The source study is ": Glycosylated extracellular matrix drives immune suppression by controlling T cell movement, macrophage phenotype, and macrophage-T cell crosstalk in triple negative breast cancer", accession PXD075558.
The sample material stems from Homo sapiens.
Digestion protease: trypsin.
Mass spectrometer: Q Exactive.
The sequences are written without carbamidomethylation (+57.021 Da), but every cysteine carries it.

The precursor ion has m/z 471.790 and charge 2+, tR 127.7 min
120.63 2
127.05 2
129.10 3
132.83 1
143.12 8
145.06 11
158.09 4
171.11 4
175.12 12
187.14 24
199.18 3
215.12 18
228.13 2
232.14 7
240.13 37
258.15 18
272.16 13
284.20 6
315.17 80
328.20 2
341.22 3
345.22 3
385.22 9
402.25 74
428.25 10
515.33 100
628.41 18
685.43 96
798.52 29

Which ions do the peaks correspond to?
175.12 → y1
232.14 → y2
345.22 → y3
402.25 → y4
515.33 → y5
628.41 → y6
685.43 → y7
798.52 → y8
145.06 → b1
258.15 → b2
315.17 → b3
428.25 → b4
158.09 → y1-17
328.20 → y3-17
385.22 → y4-17
240.13 → b2-18
143.12 → LG-28 internal
171.11 → LG internal
228.13 → GLG internal
284.20 → LGI internal
341.22 → GILG internal

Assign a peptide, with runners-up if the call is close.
{"[+43.0058]-TLGILGLGR": "strong, 90%"}

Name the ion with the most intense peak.
mz=515.33; ion=y5; description=the last 5 residues (LGLGR), charge 1+

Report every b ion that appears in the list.
b1, b2, b3 and b4.